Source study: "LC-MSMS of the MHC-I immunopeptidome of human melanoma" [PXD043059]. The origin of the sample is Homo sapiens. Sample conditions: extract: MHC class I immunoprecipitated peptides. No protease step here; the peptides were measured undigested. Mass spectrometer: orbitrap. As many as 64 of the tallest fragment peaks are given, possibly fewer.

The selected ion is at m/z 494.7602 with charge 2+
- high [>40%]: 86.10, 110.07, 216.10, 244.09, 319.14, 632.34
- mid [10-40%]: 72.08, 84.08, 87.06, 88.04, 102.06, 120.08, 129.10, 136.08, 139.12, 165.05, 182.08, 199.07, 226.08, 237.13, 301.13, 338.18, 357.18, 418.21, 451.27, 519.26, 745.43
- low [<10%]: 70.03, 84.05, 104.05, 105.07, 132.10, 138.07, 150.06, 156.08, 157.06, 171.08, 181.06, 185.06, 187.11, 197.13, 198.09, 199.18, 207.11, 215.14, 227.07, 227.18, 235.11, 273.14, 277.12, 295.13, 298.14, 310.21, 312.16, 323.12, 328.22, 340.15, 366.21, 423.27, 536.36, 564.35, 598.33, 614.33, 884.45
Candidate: NEILTVHY
Chance of being right: 99%
Alternatives: none
Modifications: none; Chemical formula: C45H69N11O14; Calculated mass: 987.5025 Da; Precursor mass error: +3.3 ppm; Share of listed intensity explained: 73%; Bonds covered: 6 of 7; Protein match: Endoplasmic reticulum metallopeptidase 1 (ERMP1, Q7Z2K6); Measured neutral mass: 987.506 Da; Order taken from the database: N1-E2
Ion assignments: y_2 at 319.14; immonium L/I at 86.10; b_2 at 244.09; a_2 at 216.10; immonium H at 110.07; y_5 at 632.34; immonium Y at 136.08; y_4 at 519.26; y_6 at 745.43; b_2-H2O at 226.08; immonium V at 72.08; y_1 at 182.08; immonium E at 102.06; a_1 at 87.06; y_3 at 418.21; b_3 at 357.18; int(LTVH) at 451.27; int(TVH) at 338.18; int(VH) at 237.13; y_2-H2O at 301.13; immonium E-H2O at 84.05; int(LT) at 215.14; b_3-NH3 at 340.15; int(ILT-H2O) at 310.21; y_5-H2O at 614.33; b_2-NH3 at 227.07; int(ILT) at 328.22; int(LT-H2O) at 197.13; int(IL-CO) at 199.18; int(IL) at 227.18